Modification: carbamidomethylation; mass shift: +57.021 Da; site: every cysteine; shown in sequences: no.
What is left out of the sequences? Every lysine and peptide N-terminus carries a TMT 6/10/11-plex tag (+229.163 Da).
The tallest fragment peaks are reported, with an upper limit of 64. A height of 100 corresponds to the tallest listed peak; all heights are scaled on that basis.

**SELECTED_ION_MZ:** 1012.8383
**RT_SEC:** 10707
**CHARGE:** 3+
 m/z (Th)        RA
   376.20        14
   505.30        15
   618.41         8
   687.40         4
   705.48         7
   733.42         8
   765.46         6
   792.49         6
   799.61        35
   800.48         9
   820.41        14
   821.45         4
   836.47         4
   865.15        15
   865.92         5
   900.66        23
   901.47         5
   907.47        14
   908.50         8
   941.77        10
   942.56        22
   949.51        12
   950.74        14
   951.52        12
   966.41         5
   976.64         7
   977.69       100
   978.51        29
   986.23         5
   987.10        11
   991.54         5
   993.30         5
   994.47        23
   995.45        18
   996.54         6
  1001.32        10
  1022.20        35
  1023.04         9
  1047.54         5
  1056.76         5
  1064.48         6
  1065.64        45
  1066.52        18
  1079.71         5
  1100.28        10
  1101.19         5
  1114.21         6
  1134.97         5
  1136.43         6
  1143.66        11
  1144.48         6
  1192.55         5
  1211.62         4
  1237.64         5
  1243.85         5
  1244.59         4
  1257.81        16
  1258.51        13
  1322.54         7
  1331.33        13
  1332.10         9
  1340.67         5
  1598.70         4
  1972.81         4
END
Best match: LCYVALDFEQEMATAASSS[Formyl]SLEK
Estimated confidence: tentative
Alternatives: LCYVALDFEQEMATAASS[Formyl]SSLEK (doubtful); LCYVALDFEQEMATAASSSS[Formyl]LEK (doubtful)
Peak labels, taking the likeliest candidate:
m/z 376.20: y(1)
m/z 505.30: y(2)
m/z 618.41: y(3)
m/z 687.40: y(4)-H2O
m/z 705.48: y(4)
m/z 765.46: b(4)
m/z 799.61: b(11)++
m/z 820.41: y(5)
m/z 821.45: y(5) isotope
m/z 836.47: b(5)
m/z 865.15: b(12)++
m/z 900.66: b(13)++
m/z 907.47: y(6)
m/z 908.50: y(6) isotope
m/z 941.77: b(14)-H2O++
m/z 949.51: b(6)
m/z 950.74: b(14)++
m/z 977.69: b(15)-H2O++
m/z 987.10: y(16)++
m/z 994.47: y(7)
m/z 995.45: y(7) isotope
m/z 1022.20: b(16)++
m/z 1047.54: y(8)-H2O
m/z 1064.48: b(7)
m/z 1065.64: b(17)++ or y(8)
m/z 1211.62: b(8)
m/z 1237.64: y(10)
m/z 1257.81: b(21)-H2O++
m/z 1258.51: y(21)-H2O++ or b(21)-NH3++
m/z 1331.33: b(22)++
m/z 1340.67: b(9)
m/z 1972.81: y(16)

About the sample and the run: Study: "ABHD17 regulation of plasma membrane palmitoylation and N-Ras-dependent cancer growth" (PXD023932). Sampled organism(s): Homo sapiens. The study characterises ABD957, a selective covalent inhibitor of ABHD17 depalmitoylases, and its effects on N-Ras and proteome-wide protein palmitoylation in NRAS-mutant acute myeloid leukemia cells. OCI-AML3 cells were treated with inhibitors (for example ABD957 or Palmostatin M) and metabolically labelled in situ with the alkyne fatty acid probe 17-ODYA. Labelled proteins were then enriched and quantified by LC-MS. Experimental condition: strain: OCI-AML3; material: cells. Peptides were produced with trypsin as the protease. Ions fragmented via CID. Fragment tolerance: 0.5 m/z.